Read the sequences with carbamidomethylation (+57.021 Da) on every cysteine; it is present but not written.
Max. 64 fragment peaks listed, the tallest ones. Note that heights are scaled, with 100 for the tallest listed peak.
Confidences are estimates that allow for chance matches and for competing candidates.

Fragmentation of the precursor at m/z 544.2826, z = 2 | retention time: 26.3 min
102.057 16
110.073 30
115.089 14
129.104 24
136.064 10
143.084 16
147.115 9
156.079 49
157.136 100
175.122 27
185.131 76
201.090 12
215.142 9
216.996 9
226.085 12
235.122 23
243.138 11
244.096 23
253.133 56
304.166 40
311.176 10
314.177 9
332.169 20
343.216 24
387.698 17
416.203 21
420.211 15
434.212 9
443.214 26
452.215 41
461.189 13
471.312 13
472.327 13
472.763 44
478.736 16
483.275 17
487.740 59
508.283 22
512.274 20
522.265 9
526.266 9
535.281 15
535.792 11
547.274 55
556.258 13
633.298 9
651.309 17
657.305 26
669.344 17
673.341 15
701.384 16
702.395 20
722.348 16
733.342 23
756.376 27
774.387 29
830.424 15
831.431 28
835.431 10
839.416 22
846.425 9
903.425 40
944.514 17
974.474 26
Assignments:
- 156.079: y1 +H
- 253.133: y2 +P
- 416.203: y3 +Y
- 673.341: y5 +EK
- 774.387: y6 +T
- 387.698: y6^2+
- 903.425: y7 +E
- 974.474: y8 +A
- 487.740: y8^2+
- 185.131: b2 +IA
- 314.177: b3 +E
- 835.431: b7
- 235.122: y2-H2O
- 756.376: y6-H2O
- 443.214: y7-H2O^2+
- 478.736: y8-H2O^2+
- 157.136: a2
- 535.281: parent-H2O^2+
- 201.090: int(AE)
- 522.265: int(TEKY)
- 102.057: imm. E
- 110.073: imm. H
Hits:
  IAETEKYPH	99%
Modified residues: none
Molecular formula: C49H74N12O16
Calculated mass: 1086.5346 Da
Explained intensity: 46%
Bonds covered: 7 of 8
Neutral mass: 1086.551 Da
Residues whose order the peaks leave open: E5-K6

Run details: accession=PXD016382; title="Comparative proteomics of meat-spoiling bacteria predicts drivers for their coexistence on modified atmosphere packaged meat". Sample conditions: material: bacterial cells; medium: meat simulation medium; time: exponential growth phase. Peptides were produced with trypsin as the protease. Acquired on Q Exactive HF-X with HCD.